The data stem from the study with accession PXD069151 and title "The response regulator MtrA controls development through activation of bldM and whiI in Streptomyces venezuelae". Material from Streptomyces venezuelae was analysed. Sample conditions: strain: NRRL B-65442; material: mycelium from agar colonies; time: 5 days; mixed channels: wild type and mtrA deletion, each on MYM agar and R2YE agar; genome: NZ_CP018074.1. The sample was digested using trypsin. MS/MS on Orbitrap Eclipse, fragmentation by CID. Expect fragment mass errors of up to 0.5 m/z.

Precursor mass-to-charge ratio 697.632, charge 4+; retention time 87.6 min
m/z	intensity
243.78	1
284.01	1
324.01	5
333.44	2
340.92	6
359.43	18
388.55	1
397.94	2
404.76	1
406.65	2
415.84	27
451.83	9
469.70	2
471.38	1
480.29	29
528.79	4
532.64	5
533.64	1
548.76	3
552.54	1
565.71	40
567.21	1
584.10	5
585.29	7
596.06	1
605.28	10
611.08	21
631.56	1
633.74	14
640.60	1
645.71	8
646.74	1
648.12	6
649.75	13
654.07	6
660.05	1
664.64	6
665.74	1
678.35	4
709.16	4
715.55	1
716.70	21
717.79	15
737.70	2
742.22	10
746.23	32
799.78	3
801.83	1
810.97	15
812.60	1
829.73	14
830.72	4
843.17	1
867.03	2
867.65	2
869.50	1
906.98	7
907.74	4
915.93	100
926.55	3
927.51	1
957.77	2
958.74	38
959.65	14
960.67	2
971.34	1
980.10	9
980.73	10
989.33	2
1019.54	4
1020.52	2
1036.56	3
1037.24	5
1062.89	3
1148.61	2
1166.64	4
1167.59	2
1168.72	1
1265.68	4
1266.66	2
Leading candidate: [TMTpro]-VQIAIEPIEGGDASYEFVNK[TMTpro] 0.99
PTMs: a TMTpro tag on the N-terminus and a TMTpro tag on K20 | Backbone bonds with an ion: 10 of 19 | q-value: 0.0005 | Organism: Streptomyces venezuelae | Order taken from the database: V1-Q2, P7-E9, G10-A13, S14-E16, N19-K20
What each peak is: 480.29 b6^2+ | 532.64 b2 | 533.64 b2 iso1 | 565.71 y2 | 645.71 b3 | 646.74 b3 iso1 | 649.75 b9^2+ | 664.64 y3 | 665.74 y3 iso1 | 716.70 b4 | 746.23 y11^2+ | 799.78 b13^2+ | 829.73 b5 | 830.72 b5 iso1 | 915.93 y14^2+ or b15-H2O^2+ | 958.74 b6 | 959.65 b6 iso1 | 980.10 y15^2+ | 989.33 b16^2+ | 1062.89 b17^2+